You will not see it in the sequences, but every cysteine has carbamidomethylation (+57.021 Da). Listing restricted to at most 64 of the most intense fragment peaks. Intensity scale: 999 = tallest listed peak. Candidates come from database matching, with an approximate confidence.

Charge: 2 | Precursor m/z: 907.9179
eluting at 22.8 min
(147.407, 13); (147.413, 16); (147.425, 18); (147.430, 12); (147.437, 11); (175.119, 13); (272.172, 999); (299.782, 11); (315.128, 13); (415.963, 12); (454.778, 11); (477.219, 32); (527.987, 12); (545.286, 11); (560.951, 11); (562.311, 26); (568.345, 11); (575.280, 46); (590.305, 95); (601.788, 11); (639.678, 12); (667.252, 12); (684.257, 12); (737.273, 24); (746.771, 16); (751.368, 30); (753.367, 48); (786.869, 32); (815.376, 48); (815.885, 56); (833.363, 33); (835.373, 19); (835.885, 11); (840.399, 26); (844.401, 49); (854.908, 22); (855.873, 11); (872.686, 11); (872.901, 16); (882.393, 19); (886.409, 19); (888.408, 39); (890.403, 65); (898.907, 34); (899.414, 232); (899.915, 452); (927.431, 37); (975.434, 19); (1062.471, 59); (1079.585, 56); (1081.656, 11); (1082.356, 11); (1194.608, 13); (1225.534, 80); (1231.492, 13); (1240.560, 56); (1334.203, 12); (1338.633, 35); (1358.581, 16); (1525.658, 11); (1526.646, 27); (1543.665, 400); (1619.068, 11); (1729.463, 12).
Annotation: 175.119 [y1]; 272.172 [y2]; 575.280 [y5]; 888.408 [y8]; 975.434 [y9]; 1062.471 [y10]; 1225.534 [y11]; 786.869 [y14^2]; 815.376 [y15^2]; 477.219 [b5]; 590.305 [b6]; 753.367 [b7]; 840.399 [b8]; 927.431 [b9]; 1240.560 [b12]; 1543.665 [b15]; 1525.658 [b15-H2O]; 1526.646 [b15-NH3]; 562.311 [a6]; 898.907 [precursor-H2O^2]; 899.414 [precursor-NH3^2]; 815.885 [y15^2 13C]; 899.915 [precursor-NH3^2 13C]
First choice: ANGPHLYSSPTDSTDPR (prob. 0.99)
PTMs: none
Formula: C76H115N23O29
Monoisotopic mass: 1813.8231 Da
Share of listed intensity explained: 79%
Stretches of unproven order: A1-N2, P4-H5, P10-D12, S13-D15

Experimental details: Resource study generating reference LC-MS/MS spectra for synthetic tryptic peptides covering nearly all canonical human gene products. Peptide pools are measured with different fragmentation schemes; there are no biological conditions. Experimental condition: run type: standard. Precursors were fragmented using HCD. Material: synthetic peptides.